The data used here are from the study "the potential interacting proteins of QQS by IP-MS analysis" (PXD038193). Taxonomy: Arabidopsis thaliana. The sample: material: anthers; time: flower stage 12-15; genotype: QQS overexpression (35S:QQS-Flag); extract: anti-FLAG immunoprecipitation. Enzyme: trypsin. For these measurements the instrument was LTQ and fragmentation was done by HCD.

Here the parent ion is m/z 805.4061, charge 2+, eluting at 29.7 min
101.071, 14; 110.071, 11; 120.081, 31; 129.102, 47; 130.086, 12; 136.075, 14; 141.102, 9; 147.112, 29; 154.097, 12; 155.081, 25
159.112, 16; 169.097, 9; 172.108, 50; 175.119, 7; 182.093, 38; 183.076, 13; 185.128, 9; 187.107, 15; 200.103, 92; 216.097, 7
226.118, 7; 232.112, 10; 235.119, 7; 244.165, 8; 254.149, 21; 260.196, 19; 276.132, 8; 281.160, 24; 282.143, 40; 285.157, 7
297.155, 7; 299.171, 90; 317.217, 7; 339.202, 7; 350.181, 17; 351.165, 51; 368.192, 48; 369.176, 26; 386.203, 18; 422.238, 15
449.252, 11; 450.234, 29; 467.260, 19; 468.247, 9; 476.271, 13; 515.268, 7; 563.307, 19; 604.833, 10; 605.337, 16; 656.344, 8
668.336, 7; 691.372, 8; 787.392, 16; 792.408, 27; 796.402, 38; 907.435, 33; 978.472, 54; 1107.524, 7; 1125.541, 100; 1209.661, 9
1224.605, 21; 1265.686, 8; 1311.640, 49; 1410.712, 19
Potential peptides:
* QAVSVFADTQSSEIK	0.99
Precursor mass error: -1.2 ppm
Precursor neutral mass: 1608.798 Da
Residues whose order the peaks leave open: Q1-A2, T9-Q10, S12-E13
Fragment annotation:
mz,ion
101.071,a(1)
120.081,imm. F
129.102,y(1)-H2O
130.086,y(1)-NH3
147.112,y(1)
159.112,VS-CO internal
169.097,VS-H2O internal
172.108,a(2)
182.093,b(2)-H2O
183.076,b(2)-NH3
187.107,VS internal
200.103,b(2)
216.097,QS internal
260.196,y(2)
281.160,b(3)-H2O
282.143,b(3)-NH3
299.171,b(3)
368.192,b(4)-H2O
369.176,b(4)-NH3
386.203,b(4)
467.260,b(5)-H2O
468.247,b(5)-NH3
476.271,y(4)
563.307,y(5)
792.408,y(7)
796.402,p-H2O 2+
907.435,y(8)
978.472,y(9)
1107.524,y(10)-H2O
1125.541,y(10)
1224.605,y(11)
1311.640,y(12)
1410.712,y(13)